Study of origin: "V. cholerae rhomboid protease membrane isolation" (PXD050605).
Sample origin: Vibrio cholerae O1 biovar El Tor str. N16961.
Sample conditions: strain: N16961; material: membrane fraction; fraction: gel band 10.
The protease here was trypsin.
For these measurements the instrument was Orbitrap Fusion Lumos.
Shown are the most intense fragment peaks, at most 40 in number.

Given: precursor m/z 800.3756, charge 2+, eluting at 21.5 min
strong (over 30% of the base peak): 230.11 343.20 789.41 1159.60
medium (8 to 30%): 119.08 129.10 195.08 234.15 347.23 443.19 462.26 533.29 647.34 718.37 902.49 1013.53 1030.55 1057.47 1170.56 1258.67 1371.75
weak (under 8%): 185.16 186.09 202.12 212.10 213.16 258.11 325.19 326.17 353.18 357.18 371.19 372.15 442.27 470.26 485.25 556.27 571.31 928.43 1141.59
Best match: DGEKIEQWEYFR (confidence 0.90)
Mods: none | Calculated monoisotopic mass: 1598.7365 Da | Precursor mass error: +0.1 ppm | Explained intensity: 8% | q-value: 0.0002 | Source protein: Hemolysin (VC_A0594, B1B1N2) | Residues: 76-87 | Organism: Vibrio cholerae | Neutral mass: 1598.737 Da | Order taken from the database: D1-K4, Q7-E9, Y10-R12
Matched peaks: 485.25 -> y3 | 928.43 -> y6 | 1057.47 -> y7 | 1170.56 -> y8
Probably co-isolated: TQLVEQIAANADISK [z=2] - 230.11 -> b2 | 234.15 -> y2 | 343.20 -> b3 | 347.23 -> y3 | 462.26 -> y4 | 533.29 -> y5 | 571.31 -> b5 | 647.34 -> y6 | 718.37 -> y7 | 789.41 -> y8 | 902.49 -> y9 | 1030.55 -> y10 | 1159.60 -> y11 | 1258.67 -> y12 | 1371.75 -> y13